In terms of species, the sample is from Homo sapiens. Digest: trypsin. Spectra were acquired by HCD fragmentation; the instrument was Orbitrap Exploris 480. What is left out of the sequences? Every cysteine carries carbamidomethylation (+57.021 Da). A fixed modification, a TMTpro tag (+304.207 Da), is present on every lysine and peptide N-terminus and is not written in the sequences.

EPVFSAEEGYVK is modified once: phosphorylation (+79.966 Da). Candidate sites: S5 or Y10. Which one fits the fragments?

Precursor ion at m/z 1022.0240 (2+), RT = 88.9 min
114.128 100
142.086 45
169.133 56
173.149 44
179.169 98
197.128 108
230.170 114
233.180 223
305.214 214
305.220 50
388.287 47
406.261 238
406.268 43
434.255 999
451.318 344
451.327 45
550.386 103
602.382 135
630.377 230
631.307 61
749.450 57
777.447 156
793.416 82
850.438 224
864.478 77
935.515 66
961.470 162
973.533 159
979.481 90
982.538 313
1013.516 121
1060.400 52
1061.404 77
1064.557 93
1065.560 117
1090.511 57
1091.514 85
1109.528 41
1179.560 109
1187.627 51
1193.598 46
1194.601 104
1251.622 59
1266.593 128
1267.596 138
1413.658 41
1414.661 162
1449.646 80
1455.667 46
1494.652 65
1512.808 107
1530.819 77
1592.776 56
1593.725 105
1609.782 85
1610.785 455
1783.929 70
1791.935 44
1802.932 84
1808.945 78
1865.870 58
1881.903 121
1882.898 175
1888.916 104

Putting the modification on Y10 matches y4 at 850.438, b7 at 1064.557 and y7 at 1179.560; putting it on S5 does not. EPVFSAEEGY(+79.97)VK, with Y10 as the site.

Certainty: confident
Labelled peaks:
169.133,int PV-CO
197.128,int PV
305.214,tag ion
406.261,a1
434.255,b1
451.318,y1
550.386,y2
602.382,a3
630.377,b3
631.307,int PVFSAE
749.450,a4
777.447,b4
793.416,y3
850.438,y4
864.478,b5
935.515,b6
961.470,y5-H2O
979.481,y5
1064.557,b7
1065.560,b7+i
1090.511,y6-H2O
1179.560,y7
1193.598,b8
1266.593,y8
1267.596,y8+i
1413.658,y9
1609.782,y11